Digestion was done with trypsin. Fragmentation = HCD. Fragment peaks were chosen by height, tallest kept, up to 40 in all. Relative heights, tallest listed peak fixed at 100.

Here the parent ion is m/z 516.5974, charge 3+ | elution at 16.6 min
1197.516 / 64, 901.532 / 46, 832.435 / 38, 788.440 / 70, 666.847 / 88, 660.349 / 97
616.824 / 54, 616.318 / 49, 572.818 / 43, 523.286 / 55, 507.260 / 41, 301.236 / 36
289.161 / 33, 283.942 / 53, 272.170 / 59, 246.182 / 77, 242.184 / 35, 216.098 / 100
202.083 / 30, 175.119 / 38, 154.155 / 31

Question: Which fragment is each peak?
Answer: SN internal 202.083, b2 216.098, LK internal 242.184, y2 246.182, y4 523.286, y9²⁺ 572.818, y10²⁺ 616.318, y10²⁺+i 616.824, y5 660.349, y11²⁺ 666.847, y6 788.440, y7 901.532

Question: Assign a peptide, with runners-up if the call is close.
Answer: TNTSNELKHYNVK
Confidence in the match: very high, 99%

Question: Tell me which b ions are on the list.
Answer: b2.